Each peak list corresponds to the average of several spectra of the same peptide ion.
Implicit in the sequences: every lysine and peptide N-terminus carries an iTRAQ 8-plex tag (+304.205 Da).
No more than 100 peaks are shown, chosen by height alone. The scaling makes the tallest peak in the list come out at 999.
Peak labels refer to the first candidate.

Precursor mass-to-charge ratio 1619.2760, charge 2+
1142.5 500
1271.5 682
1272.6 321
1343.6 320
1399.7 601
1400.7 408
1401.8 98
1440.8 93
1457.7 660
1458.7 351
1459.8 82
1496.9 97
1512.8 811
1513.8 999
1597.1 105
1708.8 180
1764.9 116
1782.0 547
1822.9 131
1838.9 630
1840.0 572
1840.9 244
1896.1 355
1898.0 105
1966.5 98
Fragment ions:
- b6, 1142.5
- b7, 1271.5
- b7 13C, 1272.6
- y8, 1399.7
- y8 13C, 1400.7
- y9, 1512.8
- b10, 1513.8
- b12-NH3, 1708.8
- y12-NH3, 1764.9
- y12, 1782.0
- b13, 1838.9
- b13 13C, 1840.0
- y13, 1896.1
Peptide call: WMFDEEEANGPDIWNTTWYPK
How sure: 90%
PTMs: only the fixed ones | Chemical formula: C136[13C]14H209N33[15N]2O43S | Intensity explained: 74% | Backbone bonds with an ion: 7 of 20 | From protein: Large ribosomal subunit protein uL13c (RPL13, Q9SYL9) | Position in protein: 74-94 | Stretches of unproven order: W1-E6, P11-D12, W14-K21

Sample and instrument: The sample derives from Arabidopsis thaliana. Fragmentation was done with CID. Expect fragment mass errors of up to 0.5 m/z.